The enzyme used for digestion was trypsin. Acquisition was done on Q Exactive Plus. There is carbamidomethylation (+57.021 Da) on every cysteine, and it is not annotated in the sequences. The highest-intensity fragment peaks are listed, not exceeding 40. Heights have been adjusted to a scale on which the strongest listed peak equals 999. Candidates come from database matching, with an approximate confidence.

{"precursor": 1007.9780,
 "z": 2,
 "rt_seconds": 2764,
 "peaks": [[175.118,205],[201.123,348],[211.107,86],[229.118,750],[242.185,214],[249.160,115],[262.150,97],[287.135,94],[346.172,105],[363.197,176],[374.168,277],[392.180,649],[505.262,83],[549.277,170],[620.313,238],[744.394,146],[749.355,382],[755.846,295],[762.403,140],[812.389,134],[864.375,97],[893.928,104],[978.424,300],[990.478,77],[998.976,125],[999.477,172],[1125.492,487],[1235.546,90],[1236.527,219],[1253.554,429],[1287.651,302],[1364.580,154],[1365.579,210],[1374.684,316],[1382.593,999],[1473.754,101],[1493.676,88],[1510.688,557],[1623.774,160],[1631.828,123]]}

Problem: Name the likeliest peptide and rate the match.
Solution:
1. EVYLKEQFNDEAWTSR (high, 99%)

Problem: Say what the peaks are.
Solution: 175.118 y1, 201.123 a2, 211.107 b2-H2O, 229.118 b2, 242.185 internal LK, 262.150 y2, 346.172 y3-NH3, 363.197 y3, 374.168 b3-H2O, 392.180 b3, 505.262 b4, 549.277 y4, 620.313 y5, 744.394 b6-H2O, 749.355 y6, 755.846 y12(2+), 762.403 b6, 812.389 y13(2+), 864.375 y7, 893.928 y14(2+), 978.424 y8, 998.976 precursor-H2O(2+), 999.477 precursor-H2O(2+) 13C, 1125.492 y9, 1235.546 y10-H2O, 1236.527 y10-NH3, 1253.554 y10, 1364.580 y11-H2O, 1365.579 y11-NH3, 1382.593 y11, 1510.688 y12, 1623.774 y13

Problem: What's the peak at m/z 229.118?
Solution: At m/z 229.118: b2, corresponding to the first 2 residues (EV), charge 1+.

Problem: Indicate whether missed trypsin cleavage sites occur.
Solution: Missed after K5; count 1.

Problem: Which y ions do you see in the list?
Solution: y1, y2, y3, y4, y5, y6, y7, y8, y9, y10, y11, y12, y13 and y14.